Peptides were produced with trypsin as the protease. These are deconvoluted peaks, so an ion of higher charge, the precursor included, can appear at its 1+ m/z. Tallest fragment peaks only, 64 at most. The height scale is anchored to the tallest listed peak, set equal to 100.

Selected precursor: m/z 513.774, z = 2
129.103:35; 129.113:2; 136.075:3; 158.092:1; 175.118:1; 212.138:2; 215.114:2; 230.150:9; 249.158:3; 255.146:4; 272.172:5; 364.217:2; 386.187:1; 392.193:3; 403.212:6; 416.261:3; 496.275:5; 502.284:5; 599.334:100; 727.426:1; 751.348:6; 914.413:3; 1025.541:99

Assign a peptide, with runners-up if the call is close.
[Gln->pyro-Glu]-QSTKPVMPR, probability 99%

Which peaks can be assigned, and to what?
[(129.11, "Imm-R"), (158.09, "y1-NH3"), (175.12, "y1"), (212.14, "int. TK-H2O"), (230.15, "int. TK"), (255.15, "y2-NH3"), (272.17, "y2"), (364.22, "y6^2"), (386.19, "y3-NH3"), (403.21, "y3"), (502.28, "y4"), (599.33, "y5"), (727.43, "y6")]

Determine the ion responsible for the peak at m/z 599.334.
m/z 599.334 represents y5, namely the last 5 residues (PVMPR), charge 1+.

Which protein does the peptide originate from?
Nucleolar GTP-binding protein 1 (LOC118279740, A0A9R0E2Y3, Spodoptera frugiperda), residues 519 to 527 (not unique: other genes encoding it, 3).